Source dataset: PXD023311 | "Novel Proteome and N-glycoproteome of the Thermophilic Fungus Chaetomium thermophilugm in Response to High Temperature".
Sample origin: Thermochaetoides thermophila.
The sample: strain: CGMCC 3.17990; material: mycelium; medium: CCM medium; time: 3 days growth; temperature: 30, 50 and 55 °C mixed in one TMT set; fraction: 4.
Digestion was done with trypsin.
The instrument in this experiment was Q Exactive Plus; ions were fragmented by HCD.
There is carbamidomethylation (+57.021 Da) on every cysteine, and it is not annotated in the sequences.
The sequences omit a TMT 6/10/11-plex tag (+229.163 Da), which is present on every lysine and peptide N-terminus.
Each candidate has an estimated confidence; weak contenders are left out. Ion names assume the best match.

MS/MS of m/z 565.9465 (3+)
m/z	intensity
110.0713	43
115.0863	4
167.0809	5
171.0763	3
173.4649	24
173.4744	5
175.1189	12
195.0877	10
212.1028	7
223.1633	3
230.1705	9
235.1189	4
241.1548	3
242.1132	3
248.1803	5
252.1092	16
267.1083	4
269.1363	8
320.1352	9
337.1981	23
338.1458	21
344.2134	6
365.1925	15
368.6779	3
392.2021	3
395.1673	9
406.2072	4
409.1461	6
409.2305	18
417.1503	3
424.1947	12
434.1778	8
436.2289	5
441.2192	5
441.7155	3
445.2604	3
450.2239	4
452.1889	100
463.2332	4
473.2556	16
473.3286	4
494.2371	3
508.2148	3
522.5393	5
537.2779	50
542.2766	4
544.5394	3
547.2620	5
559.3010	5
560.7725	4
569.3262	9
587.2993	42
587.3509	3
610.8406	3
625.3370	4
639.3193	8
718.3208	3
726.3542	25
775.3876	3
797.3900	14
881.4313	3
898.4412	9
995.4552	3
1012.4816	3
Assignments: 175.1189 -> y1 +R, 409.2305 -> y3 +PH, 639.3193 -> y5 +TE, 726.3542 -> y6 +S, 797.3900 -> y7 +A, 898.4412 -> y8 +T, 1012.4816 -> y9 +N, 344.2134 -> b1 +N, 473.2556 -> b2 +E, 587.2993 -> b3 +N, 392.2021 -> y3-NH3, 995.4552 -> y9-NH3, 881.4313 -> b6-H2O, 445.2604 -> a2, 559.3010 -> a3, 110.0713 -> immonium H, 230.1705 -> whole tag
Candidates, best first:
#1 NENPNTASTEPHR, probability 0.99
Precursor mass error: +0.1 ppm | Intensity explained: 33% | Bonds covered: 10 of 12 | Order not shown by the fragments: T9-E10, P11-H12